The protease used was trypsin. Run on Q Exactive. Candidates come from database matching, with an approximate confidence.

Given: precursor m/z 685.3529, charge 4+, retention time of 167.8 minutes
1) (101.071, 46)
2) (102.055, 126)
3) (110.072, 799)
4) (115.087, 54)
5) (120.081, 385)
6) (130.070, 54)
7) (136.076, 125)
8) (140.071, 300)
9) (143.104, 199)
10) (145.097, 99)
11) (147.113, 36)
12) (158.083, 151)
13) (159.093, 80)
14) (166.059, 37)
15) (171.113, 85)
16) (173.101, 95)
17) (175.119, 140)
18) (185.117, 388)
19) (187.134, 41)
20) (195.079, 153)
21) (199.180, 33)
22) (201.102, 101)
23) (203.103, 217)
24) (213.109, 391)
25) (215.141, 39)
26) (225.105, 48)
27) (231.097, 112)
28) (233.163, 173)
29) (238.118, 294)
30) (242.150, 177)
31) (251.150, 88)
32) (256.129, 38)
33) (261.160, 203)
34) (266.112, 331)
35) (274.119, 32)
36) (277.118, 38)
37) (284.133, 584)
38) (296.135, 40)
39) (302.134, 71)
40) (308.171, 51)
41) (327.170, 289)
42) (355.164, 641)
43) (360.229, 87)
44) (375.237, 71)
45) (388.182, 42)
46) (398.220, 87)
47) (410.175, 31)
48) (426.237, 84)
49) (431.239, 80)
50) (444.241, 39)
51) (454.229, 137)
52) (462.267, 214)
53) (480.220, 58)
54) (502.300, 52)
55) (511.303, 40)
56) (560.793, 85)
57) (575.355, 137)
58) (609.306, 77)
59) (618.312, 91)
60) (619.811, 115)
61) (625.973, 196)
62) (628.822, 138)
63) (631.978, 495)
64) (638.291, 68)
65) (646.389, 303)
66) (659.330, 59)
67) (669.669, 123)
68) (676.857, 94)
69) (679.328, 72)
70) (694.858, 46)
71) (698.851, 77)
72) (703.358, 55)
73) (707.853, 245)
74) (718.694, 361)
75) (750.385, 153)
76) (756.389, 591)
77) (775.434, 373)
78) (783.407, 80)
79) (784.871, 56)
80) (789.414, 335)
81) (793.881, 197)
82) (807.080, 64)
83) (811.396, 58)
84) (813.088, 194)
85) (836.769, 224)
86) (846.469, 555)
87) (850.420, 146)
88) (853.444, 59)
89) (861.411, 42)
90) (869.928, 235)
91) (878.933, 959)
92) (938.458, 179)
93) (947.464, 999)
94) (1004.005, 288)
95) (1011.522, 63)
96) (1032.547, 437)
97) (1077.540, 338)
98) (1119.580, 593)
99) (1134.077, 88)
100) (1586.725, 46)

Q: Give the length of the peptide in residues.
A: It contains 26 residues.

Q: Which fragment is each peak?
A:
mz,ion
175.12,y1
375.24,y3
462.27,y4
575.36,y5
646.39,y6
775.43,y7
846.47,y8
1032.55,y9
1119.58,y10
628.82,y11^2+
707.85,y13^2+
793.88,y15^2+
850.42,y16^2+
878.93,y17^2+
947.46,y18^2+
631.98,y18^3+
1004.01,y19^2+
669.67,y19^3+
1077.54,y20^2+
718.69,y20^3+
1134.08,y21^2+
756.39,y21^3+
789.41,y22^3+
813.09,y23^3+
836.77,y24^3+
231.10,b2
302.13,b3
619.81,y11-H2O^2+
698.85,y13-H2O^2+
784.87,y15-H2O^2+
869.93,y17-H2O^2+
938.46,y18-H2O^2+
355.16,b4-H2O
454.23,b5-H2O
102.06,a1
203.10,a2
171.11,internal-AV
233.16,internal-IF-CO
242.15,internal-AAV
251.15,internal-LH
261.16,internal-IF
274.12,internal-SW
296.14,internal-TGH
308.17,internal-LHG
360.23,internal-VIF
398.22,internal-FLH
511.30,internal-IFLH
110.07,imm H
120.08,imm F
159.09,imm W

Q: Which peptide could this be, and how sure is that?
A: ETAAVIFLHGLGDTGHSWAEALSSIR
Match confidence: 99%
Next best: -

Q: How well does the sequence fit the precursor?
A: Expected m/z 685.3529; deviation 0.0 ppm.

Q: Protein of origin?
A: palmitoyl-protein hydrolase (LYPLA2, A0A8V0YRM3), residues 23 to 48.

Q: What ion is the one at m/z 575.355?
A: The identity of the m/z 575.355 peak is y5: the last 5 residues (LSSIR), charge 1+.

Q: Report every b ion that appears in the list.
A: b2 and b3.